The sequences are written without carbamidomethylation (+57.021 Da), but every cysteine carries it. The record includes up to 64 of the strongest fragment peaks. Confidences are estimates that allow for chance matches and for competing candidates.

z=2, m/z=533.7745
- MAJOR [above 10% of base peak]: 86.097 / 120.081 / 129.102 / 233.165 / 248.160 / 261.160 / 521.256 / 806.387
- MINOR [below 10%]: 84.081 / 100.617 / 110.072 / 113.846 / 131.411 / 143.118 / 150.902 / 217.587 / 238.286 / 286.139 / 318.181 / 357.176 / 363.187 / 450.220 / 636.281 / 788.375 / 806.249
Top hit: FIGLDASDTK
Conf.: 99%
Mods: none | Molecular formula: C47H75N11O17 | Calculated monoisotopic mass: 1065.5342 Da | Mass error: +0.2 ppm | Backbone bonds with an ion: 7 of 9 | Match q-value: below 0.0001 | Measured neutral mass: 1065.534 Da
Explained peaks:
immonium K-NH3: 84.08
immonium L/I: 86.10
immonium F: 120.08
y1-H2O: 129.10
a2: 233.17
y2: 248.16
b2: 261.16
int. GLD: 286.14
b3: 318.18
int. GLDA: 357.18
y3: 363.19
y4: 450.22
y5: 521.26
y6: 636.28
y8-H2O: 788.38
y8: 806.39

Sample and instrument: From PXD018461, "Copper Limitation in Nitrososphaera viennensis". The sample was taken from Nitrososphaera viennensis EN76. Conditions of this sample: strain: EN76; material: cells; treatment: copper limitation (TETA chelator); time: 13 days; extract: TRIzol protein extract. Peptides were produced with trypsin as the protease. Measured on Q Exactive Plus. These are deconvoluted peaks, so an ion of higher charge, the precursor included, can appear at its 1+ m/z.